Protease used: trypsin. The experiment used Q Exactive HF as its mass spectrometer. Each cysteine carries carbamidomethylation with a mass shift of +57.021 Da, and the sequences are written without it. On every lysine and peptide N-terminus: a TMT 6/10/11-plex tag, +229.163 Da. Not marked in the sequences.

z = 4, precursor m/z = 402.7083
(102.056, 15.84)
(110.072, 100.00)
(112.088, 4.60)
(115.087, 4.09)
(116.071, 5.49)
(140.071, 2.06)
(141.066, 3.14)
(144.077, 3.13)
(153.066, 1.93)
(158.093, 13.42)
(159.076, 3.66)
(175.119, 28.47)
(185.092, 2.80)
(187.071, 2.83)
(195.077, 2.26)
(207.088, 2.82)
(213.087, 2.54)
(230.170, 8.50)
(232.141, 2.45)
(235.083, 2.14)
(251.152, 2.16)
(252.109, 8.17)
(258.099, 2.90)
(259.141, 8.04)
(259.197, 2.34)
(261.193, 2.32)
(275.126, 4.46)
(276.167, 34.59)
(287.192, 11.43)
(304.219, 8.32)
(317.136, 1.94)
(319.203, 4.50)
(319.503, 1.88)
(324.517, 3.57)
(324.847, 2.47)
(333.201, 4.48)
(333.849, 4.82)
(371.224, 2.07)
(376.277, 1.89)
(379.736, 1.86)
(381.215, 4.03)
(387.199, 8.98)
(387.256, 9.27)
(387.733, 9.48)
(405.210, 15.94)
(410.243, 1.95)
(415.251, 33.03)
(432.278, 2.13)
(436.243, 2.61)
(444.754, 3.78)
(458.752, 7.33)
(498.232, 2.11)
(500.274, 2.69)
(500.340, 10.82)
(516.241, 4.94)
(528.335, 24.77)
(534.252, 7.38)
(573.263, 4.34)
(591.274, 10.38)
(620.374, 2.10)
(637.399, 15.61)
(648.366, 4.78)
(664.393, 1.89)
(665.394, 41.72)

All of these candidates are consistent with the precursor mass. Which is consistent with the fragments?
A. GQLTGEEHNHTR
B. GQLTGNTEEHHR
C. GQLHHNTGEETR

GQLHHNTGEETR, candidate C.

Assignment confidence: 0.99
Matched peaks: 102.056 (imm E), 110.072 (imm H), 112.088 (imm R-NH3), 141.066 (internal-TG-H2O), 158.093 (y1-NH3), 159.076 (internal-TG), 175.119 (y1), 187.071 (internal-GE), 230.170 (tag ion), 251.152 (internal-LH), 252.109 (internal-HN), 259.141 (y2-NH3), 259.197 (a1), 275.126 (internal-HH), 276.167 (y2), 287.192 (b1), 333.201 (b4²⁺), 387.199 (y3-H2O), 387.256 (a2), 405.210 (y3), 415.251 (b2), 458.752 (b6²⁺), 500.274 (b7-H2O²⁺), 500.340 (a3), 516.241 (y4-H2O), 528.335 (b3), 534.252 (y4), 573.263 (y5-H2O), 591.274 (y5), 637.399 (a4), 648.366 (b4-NH3), 665.394 (b4)